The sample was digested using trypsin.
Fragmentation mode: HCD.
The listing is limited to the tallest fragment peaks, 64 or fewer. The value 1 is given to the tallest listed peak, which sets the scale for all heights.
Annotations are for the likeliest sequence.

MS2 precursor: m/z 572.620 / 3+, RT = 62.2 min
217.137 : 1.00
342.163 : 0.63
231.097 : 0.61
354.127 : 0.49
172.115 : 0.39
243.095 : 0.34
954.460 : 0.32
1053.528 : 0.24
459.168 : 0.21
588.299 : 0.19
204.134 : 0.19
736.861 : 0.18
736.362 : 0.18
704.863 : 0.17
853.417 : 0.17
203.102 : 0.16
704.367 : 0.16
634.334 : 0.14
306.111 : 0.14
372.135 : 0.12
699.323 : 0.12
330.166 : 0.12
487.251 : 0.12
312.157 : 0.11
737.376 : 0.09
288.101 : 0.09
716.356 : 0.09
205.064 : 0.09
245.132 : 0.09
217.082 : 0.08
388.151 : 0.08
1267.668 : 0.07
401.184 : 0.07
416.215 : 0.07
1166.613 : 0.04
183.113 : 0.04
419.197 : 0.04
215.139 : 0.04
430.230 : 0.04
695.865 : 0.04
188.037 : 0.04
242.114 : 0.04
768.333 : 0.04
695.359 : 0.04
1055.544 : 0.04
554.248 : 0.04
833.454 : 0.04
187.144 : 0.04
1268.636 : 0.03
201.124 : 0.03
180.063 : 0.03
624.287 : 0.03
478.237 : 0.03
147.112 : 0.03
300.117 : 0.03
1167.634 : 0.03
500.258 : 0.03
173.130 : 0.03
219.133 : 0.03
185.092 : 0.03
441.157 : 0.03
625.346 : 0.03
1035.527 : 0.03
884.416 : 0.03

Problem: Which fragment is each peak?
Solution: y1 +K (147.11), y2 +G (204.13), y4 +PE (430.23), y5 +G (487.25), y6 +T (588.30), y7 +Q (716.36), y8 +H (853.42), y9 +T (954.46), y10 +V (1053.53), y11 +L (1166.61), y12 +T (1267.67), y12 2+ (634.33), y14 2+ +GM[+15.9949] (736.36), b2 +MI (245.13), y7-NH3 (699.32), y10-H2O (1035.53), y14-CH4SO 2+ (704.37), a2 (217.14), internal-GM[+15.9949]T-H2O (288.10), internal-GM[+15.9949]T (306.11), internal-IGM[+15.9949]T (419.20), y14-CH4SO 2+ isotope (704.86), y14 2+ isotope (736.86)

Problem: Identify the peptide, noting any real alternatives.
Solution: MIGM[+15.9949]TLVTHQTGPEGK (confidence 99%)

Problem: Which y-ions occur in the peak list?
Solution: y1, y2, y4, y5, y6, y7, y8, y9, y10, y11, y12 and y14.

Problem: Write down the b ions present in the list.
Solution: b2.

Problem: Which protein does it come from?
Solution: Succinate--CoA ligase [ADP-forming] subunit beta (sucC, Q6MGW1, Bdellovibrio bacteriovorus), residues 76 to 91.